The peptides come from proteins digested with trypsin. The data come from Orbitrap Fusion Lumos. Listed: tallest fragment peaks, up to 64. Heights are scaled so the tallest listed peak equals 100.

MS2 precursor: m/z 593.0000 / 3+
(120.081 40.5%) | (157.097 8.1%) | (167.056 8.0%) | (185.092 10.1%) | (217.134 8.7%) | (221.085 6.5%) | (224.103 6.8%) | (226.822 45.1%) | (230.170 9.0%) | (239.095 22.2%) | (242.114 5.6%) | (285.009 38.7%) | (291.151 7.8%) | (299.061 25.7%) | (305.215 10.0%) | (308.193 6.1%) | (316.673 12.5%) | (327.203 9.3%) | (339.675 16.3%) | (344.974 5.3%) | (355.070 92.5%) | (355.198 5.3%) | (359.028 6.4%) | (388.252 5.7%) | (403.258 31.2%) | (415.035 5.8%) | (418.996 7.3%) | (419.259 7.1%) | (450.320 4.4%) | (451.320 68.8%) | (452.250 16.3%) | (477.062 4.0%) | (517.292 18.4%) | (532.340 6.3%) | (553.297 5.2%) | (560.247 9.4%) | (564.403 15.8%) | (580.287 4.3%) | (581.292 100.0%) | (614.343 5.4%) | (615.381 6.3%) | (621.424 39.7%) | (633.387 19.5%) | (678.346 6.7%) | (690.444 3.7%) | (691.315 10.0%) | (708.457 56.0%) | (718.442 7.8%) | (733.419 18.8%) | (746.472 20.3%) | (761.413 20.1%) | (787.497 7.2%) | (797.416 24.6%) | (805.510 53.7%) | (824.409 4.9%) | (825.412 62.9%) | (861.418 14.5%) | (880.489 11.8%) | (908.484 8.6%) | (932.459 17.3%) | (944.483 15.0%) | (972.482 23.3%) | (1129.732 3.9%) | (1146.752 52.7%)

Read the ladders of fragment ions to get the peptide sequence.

At charge 3+, a precursor m/z of 593.0000 gives a neutral mass of 1775.978 Da.

Reading from the C-terminal end, the y series starts at water plus a proton (19.018):
y1 451.320: +432.302 = K(+304.21)
y2 564.403: +113.083 = L/I
y3 621.424: +57.021 = G
y4 708.457: +87.033 = S
y5 805.510: +97.053 = P
From the final y ion to the whole peptide (MH+): 971.48 = a gap, left open

The b ladder begins at 1.007 (a proton) and is read from the N-terminus:
b1 452.250: +451.243 = M(+15.99) with the terminal +304.21
b2 581.292: +129.042 = E
b3 678.346: +97.054 = P
b4 825.412: +147.066 = F
b5 972.482: +147.070 = F

Result: [TMTpro]-M[Oxidation]EPFFPSGLK[TMTpro], 1775.978 Da (calculated). These steps cannot tell L from I.

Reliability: almost certain, 99%
Interpreted peaks: 451.320 is y1 +K[TMTpro], 564.403 is y2 +L, 621.424 is y3 +G, 708.457 is y4 +S, 805.510 is y5 +P, 403.258 is y5(2+), 452.250 is b1 +[TMTpro]-M[Oxidation], 581.292 is b2 +E, 678.346 is b3 +P, 825.412 is b4 +F, 972.482 is b5 +F, 690.444 is y4-H2O, 787.497 is y5-H2O, 517.292 is b2-CH4SO, 614.343 is b3-CH4SO, 761.413 is b4-CH4SO, 908.484 is b5-CH4SO, 553.297 is a2, 797.416 is a4, 944.483 is a5, 157.097 is int PS-CO, 185.092 is int PS, 224.103 is int PSG-H2O, 242.114 is int PSG, 355.198 is int PSGL, 120.081 is imm F, 305.215 is intact tag